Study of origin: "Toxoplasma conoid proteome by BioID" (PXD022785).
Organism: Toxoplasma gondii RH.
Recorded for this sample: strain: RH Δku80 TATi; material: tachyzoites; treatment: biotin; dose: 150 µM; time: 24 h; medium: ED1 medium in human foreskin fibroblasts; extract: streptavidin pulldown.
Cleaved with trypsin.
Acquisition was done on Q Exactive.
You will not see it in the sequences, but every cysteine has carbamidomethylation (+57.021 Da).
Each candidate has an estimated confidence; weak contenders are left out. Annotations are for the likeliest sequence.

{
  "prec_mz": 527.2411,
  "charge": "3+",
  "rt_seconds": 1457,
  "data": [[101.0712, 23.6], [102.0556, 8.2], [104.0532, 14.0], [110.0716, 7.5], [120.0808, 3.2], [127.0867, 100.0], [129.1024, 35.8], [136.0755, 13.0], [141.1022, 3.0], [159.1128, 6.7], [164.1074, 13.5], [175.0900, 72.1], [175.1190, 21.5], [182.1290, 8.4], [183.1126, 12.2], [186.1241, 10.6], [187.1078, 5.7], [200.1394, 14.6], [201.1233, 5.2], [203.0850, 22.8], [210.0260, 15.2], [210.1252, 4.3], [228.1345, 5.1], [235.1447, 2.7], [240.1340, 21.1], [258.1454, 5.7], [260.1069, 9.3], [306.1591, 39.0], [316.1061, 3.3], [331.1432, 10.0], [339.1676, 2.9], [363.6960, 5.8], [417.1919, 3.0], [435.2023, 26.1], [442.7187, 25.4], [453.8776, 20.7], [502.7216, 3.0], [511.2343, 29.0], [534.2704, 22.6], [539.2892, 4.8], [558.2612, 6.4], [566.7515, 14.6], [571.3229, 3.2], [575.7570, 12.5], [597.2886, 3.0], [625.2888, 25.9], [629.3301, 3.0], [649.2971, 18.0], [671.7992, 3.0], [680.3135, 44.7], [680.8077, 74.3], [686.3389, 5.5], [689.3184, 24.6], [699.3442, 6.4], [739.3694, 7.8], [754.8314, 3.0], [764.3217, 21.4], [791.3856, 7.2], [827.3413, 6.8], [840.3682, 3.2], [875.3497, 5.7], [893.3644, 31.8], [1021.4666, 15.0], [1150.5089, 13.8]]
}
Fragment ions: {"101.07": "imm(Q)", "102.06": "imm(E)", "104.05": "imm(M)", "175.09": "a2", "175.12": "y1", "200.14": "int(QV-CO)", "203.09": "b2", "228.13": "int(QV)", "240.13": "int(EK-H2O)", "258.15": "int(EK)", "260.11": "int(MQ)", "306.16": "y2", "331.14": "b3", "417.19": "y3-H2O", "435.20": "y3", "502.72": "y8-NH3(2+)", "511.23": "y8(2+)", "534.27": "y4", "566.75": "y9-H2O(2+)", "575.76": "y9(2+)", "625.29": "y10(2+)", "649.30": "y5", "680.31": "y11-H2O(2+)", "680.81": "y11-NH3(2+)", "689.32": "y11(2+)", "764.32": "y6", "875.35": "y7-H2O", "893.36": "y7", "1021.47": "y8", "1150.51": "y9"}
Proposed sequence: AMQVEKEDDVEMR
ID confidence: 99%
Lower-ranked matches: none
Modified residues: none | Theoretical neutral mass: 1578.7018 Da | Mass error: -0.2 ppm | Explained intensity: 64% | Bond coverage: 11 of 12 | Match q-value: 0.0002 | Taxon: Toxoplasma gondii | Neutral mass: 1578.701 Da